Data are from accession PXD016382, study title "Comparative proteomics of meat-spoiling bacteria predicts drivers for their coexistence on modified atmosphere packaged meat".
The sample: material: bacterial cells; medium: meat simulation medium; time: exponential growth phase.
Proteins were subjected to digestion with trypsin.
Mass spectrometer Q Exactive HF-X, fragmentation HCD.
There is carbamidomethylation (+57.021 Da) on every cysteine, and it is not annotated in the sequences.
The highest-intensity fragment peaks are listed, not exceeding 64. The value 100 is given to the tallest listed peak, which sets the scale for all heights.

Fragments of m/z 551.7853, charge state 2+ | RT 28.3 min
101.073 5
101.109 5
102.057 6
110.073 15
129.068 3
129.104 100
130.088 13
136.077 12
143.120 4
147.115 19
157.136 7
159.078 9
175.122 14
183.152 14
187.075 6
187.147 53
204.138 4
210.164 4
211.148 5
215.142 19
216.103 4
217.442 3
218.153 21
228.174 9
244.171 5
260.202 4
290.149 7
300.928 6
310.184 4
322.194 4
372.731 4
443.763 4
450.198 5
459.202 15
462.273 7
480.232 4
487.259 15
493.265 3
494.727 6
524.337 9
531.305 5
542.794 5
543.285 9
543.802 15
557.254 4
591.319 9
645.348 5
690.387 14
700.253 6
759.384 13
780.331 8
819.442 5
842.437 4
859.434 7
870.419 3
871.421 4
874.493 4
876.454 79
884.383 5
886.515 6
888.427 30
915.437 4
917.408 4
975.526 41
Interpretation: TLENNQIDR
Estimated probability: 98%
Modified residues: none | Precursor error: +13.2 ppm | Backbone bonds with an ion: 4 of 8 | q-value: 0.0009 | Protein: Redox-sensing transcriptional repressor Rex (rex, A0A291BVY3) | Stretches of unproven order: T1-L2, N4-I7
Peak annotations:
101.073  imm(Q)
102.057  imm(E)
175.122  y1
187.147  a2
215.142  b2
290.149  y2
759.384  y6
870.419  y7-H2O
888.427  y7
Probable co-eluting peptide: KVGEVESISR (2+), giving b2 228.174, y4 462.273, y5 591.319, y6 690.387, y8 876.454, y9 975.526